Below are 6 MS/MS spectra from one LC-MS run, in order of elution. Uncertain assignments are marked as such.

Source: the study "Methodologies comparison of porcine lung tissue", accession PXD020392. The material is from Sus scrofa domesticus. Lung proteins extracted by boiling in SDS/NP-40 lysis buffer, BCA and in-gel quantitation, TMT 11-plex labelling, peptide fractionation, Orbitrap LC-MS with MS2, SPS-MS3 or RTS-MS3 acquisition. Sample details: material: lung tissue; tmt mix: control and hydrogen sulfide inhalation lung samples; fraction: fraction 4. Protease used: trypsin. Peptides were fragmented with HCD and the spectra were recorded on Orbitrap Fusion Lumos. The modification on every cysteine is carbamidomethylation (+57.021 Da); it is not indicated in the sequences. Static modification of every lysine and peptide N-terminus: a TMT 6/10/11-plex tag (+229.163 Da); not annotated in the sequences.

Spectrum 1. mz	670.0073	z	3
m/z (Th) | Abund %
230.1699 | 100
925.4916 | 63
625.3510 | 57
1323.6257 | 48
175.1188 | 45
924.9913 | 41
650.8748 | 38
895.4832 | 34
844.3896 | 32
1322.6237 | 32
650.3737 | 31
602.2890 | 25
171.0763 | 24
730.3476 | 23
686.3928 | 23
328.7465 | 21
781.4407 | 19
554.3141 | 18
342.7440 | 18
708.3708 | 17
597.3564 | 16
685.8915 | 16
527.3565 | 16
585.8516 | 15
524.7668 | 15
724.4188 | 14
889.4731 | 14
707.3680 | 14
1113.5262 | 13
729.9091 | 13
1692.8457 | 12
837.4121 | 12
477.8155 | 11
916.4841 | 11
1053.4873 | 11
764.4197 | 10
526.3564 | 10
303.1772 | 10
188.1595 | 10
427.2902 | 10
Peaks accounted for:
y1: 175.1188
y3: 303.1772
y6: 602.2890
y8: 730.3476
y9: 844.3896
y12: 1113.5262
b4: 554.3141
b5: 625.3510
b6: 724.4188
b7: 781.4407
b8: 895.4832
a5: 597.3564
tag ion: 230.1699
Likeliest peptide: GPP[Oxidation]GAVGNP[Oxidation]GVNGAP[Oxidation]GEAGR 0.70
Observed mass: 2007.000 Da

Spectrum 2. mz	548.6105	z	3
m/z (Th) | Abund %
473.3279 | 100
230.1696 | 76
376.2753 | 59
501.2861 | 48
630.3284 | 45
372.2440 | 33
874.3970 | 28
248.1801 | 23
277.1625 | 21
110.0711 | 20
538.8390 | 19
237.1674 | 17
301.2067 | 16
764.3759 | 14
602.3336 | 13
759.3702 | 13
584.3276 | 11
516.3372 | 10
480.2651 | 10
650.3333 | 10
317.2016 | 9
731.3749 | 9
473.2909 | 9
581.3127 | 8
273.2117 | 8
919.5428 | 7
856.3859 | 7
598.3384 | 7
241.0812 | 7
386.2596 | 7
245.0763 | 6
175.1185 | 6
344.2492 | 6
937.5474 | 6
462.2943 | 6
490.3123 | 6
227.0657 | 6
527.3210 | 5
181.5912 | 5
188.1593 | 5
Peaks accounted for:
y1: 376.2753
y2: 473.3279
y2(2+): 237.1674
b1: 301.2067
b2: 372.2440
b3: 501.2861
b4: 630.3284
b5: 759.3702
b6: 874.3970
y3-17(2+): 277.1625
b6-18: 856.3859
a1: 273.2117
a2: 344.2492
a3: 473.2909
a4: 602.3336
a5: 731.3749
int ED-18: 227.0657
int ED: 245.0763
tag ion: 230.1696
Likeliest peptide: AAEEEDEAD[Dehydrated]PK 0.60; else AAEEEDE[Dehydrated]ADPK 0.20; else AAEEED[Dehydrated]EADPK 0.10
From protein: Parathymosin (PTMS, A0A8D0RK83); Location: 258-268; Observed mass: 1642.810 Da

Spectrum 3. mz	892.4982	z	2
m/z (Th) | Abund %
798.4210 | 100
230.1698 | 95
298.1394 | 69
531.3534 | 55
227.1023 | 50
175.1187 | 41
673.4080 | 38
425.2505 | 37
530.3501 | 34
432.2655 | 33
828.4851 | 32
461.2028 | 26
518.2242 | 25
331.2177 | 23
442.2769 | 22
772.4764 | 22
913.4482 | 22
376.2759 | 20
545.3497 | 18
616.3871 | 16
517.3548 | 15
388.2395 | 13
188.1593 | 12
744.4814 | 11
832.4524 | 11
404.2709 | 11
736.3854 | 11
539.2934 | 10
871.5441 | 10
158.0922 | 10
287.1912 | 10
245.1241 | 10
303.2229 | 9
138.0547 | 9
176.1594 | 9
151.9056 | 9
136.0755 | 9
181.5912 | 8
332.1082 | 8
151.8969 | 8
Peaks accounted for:
y1: 175.1187
y4: 442.2769
y8: 798.4210
y9: 913.4482
b1: 331.2177
b2: 432.2655
b3: 545.3497
b4: 616.3871
b5: 673.4080
b6: 772.4764
b7: 871.5441
y1-17: 158.0922
y4-17: 425.2505
y5-17: 539.2934
a1: 303.2229
a2: 404.2709
a3: 517.3548
a6: 744.4814
tag ion: 230.1698
Likeliest peptide: TTLAGVVN[Deamidated]GANNPGIR 0.98
Precursor error: +1.5 ppm; Share of listed intensity explained: 56%; Bond coverage: 10 of 15; Observed mass: 1782.982 Da

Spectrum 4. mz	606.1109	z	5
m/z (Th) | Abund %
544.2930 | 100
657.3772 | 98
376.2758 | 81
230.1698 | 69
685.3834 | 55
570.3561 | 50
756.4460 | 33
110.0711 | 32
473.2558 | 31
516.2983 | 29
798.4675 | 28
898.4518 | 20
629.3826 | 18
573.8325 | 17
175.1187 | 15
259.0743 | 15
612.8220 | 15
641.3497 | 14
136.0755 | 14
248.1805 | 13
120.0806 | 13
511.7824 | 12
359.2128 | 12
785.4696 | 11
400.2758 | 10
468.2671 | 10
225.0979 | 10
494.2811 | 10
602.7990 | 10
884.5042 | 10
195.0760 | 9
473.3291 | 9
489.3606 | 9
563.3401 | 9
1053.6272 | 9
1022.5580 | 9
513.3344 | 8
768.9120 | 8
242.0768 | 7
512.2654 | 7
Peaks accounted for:
y1: 376.2758
y2: 513.3344
y3: 570.3561
y4: 685.3834
y5: 798.4675
y6(2+): 468.2671
y7: 1022.5580
y7(2+): 511.7824
y9(2+): 612.8220
y12(2+): 768.9120
b1: 359.2128
b2: 473.2558
b3: 544.2930
b4: 657.3772
b5: 756.4460
b6: 884.5042
a3: 516.2983
a4: 629.3826
int SH: 225.0979
immonium H: 110.0711
tag ion: 230.1698
Likeliest peptide: ENALVQM[Oxidation]ADGSQAQLAMSHLN[Deamidated]GHK with an M+1 precursor 0.90
Share of listed intensity explained: 76%; Bond coverage: 15 of 23; From protein: Polypyrimidine tract-binding protein 1 (PTBP1, Q29099); Location: 401-424; Observed mass: 3025.518 Da (M+1 peak)

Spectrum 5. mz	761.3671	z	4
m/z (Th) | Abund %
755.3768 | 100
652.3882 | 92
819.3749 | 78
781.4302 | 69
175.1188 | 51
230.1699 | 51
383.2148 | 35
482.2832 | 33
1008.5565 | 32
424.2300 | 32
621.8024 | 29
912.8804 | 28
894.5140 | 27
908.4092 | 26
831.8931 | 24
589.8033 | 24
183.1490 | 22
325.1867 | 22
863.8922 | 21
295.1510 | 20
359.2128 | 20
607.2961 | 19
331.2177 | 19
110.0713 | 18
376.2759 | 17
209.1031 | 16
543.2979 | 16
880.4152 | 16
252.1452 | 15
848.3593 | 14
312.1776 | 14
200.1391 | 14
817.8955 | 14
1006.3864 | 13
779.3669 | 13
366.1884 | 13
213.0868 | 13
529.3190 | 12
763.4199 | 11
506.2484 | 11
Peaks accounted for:
y1: 175.1188
y2: 312.1776
y3: 383.2148
y4: 482.2832
y6: 652.3882
y7: 781.4302
y8: 894.5140
y9: 1008.5565
b1: 359.2128
b2: 506.2484
b3: 607.2961
b5: 819.3749
b12(2+): 848.3593
b13(2+): 912.8804
y2-17: 295.1510
y3-17: 366.1884
y7-18: 763.4199
b3-64: 543.2979
b5-64: 755.3768
b9-98(2+): 621.8024
b13-98(2+): 863.8922
a1: 331.2177
int AH: 209.1031
int PD: 213.0868
int PLN: 325.1867
immonium H: 110.0713
tag ion: 230.1699
Likeliest peptide: EM[Oxidation]TPDPSRT[Phospho]PEEEPLNLEGLVAHR 0.55; else EM[Oxidation]TPDPS[Phospho]RTPEEEPLNLEGLVAHR 0.45
Observed mass: 3041.439 Da

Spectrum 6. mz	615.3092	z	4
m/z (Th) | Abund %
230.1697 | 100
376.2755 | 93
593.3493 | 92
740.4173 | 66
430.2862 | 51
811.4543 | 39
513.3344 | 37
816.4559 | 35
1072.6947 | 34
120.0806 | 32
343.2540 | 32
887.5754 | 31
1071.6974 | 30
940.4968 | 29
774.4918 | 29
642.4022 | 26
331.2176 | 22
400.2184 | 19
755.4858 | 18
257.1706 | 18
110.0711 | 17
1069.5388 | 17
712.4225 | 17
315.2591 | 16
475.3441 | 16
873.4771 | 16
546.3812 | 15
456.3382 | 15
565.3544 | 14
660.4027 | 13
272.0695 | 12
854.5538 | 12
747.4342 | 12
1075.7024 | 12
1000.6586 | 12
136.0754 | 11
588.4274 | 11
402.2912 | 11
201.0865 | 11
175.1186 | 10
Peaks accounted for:
y1: 376.2755
y2: 513.3344
y2(2+): 257.1706
y3: 660.4027
y4: 747.4342
y5: 816.4559
y6: 873.4771
b1: 331.2176
b2: 430.2862
b3: 593.3493
b4: 740.4173
b5: 811.4543
b6: 940.4968
b7: 1069.5388
y5-17(2+): 400.2184
a2: 402.2912
a3: 565.3544
a4: 712.4225
int AE: 201.0865
immonium H: 110.0711
immonium F: 120.0806
immonium Y: 136.0754
tag ion: 230.1697
Likeliest peptide: TVYFAEEVQCEGS[Dehydrated]SFHK 0.85
Precursor error: +1.5 ppm; Share of listed intensity explained: 70%; Bond coverage: 13 of 16; Observed mass: 2457.208 Da